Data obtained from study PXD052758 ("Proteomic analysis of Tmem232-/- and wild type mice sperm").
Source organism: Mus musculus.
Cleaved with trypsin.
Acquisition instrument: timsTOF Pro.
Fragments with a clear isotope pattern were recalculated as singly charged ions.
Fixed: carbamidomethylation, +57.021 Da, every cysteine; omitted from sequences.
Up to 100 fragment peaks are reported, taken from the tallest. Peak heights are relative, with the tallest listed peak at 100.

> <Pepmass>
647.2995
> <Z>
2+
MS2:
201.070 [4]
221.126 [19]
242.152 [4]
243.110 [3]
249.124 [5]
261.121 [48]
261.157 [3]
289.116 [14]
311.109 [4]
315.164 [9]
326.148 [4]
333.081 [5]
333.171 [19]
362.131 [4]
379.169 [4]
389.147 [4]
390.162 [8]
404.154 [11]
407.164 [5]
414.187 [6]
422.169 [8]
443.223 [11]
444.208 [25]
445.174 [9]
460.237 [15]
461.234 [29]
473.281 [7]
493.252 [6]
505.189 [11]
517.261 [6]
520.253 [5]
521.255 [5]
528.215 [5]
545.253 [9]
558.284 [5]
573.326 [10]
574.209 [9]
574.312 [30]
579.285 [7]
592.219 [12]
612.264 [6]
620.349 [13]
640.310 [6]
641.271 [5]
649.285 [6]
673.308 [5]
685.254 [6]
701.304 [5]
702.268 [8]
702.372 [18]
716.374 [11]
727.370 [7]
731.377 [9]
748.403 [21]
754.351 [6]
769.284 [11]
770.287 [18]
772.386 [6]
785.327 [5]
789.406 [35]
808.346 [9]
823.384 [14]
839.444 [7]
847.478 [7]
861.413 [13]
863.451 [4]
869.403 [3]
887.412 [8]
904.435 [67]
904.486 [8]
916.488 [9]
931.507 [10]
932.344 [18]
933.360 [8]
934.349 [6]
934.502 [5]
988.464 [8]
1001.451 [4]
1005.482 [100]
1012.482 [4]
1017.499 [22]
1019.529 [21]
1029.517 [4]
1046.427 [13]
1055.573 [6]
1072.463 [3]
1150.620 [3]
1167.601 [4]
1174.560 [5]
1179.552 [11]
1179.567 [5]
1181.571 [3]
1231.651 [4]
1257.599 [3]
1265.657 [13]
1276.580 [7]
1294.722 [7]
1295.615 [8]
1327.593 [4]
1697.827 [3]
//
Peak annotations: y3 +EGK = 333.171, y4 +Q = 461.234, y5 +L = 574.312, y6 +Q = 702.372, y7 +S = 789.406, y8 +D = 904.435, y9 +T = 1005.482, b2 +[+26.0157]-DF = 289.116, b3 +T = 390.162, b4 +D = 505.189, b5 +S = 592.219, y3-18 = 315.164, y4-18 = 443.223, y4-17 = 444.208, y7-17 = 772.386, y8-17 = 887.412, y9-17 = 988.464, b5-18 = 574.209, b6-18 = 702.268, b9-18 = 1072.463, a2 = 261.121
Sequence: [+26.0157]-DFTDSQLQEGK
P(correct): 85%
Could also be: something else (prob. 15%)
Precursor mass error: -3.1 ppm | Bonds covered: 7 of 10 | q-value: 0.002 | Species: Mus musculus